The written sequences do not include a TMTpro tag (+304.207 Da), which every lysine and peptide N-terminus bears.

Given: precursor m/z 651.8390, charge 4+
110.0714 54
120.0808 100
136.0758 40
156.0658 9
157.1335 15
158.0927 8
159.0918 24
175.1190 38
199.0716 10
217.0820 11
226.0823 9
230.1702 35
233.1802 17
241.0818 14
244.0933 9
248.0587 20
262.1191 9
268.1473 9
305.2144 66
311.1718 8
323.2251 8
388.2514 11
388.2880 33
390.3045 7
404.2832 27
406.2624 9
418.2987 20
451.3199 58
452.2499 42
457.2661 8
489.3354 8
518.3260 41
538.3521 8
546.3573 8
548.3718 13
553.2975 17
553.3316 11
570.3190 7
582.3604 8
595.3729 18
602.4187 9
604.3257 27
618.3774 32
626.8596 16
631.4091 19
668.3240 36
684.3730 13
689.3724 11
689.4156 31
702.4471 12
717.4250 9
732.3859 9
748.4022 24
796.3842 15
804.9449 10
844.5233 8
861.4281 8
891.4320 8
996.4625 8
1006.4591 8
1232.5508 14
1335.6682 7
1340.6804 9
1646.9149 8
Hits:
- M[+15.9949]TDQEAIQDLWQW[+31.9898]RK, probability 45%
- M[+15.9949]TDQEAIQDLW[+31.9898]QWRK, probability 40%
These differ only in where the modification sits.
From protein: Nucleophosmin (NPM1, P06748) | Position in protein: 278-292 | Protein's organism: Homo sapiens | Precursor neutral mass: 2603.327 Da
What each peak is under the best match: cleaved tag 305.2144 | y1 451.3199 | b1 452.2499 | b3 668.3240 | b3-CH4SO 604.3257 | imm W 159.0918 | y8++ 748.4022 | b2 553.2975 | y6++ 626.8596 | b4 796.3842 | y7++ 684.3730 | y9++ 804.9449 | b4-CH4SO 732.3859 | b5-CH4SO 861.4281 | b6 996.4625 | y5++ 570.3190

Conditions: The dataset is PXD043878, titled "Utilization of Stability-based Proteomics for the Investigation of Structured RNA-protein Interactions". Sampled organism(s): Homo sapiens. Cleaved with trypsin. The measurements used Orbitrap Exploris 480 as the mass spectrometer and HCD for fragmentation.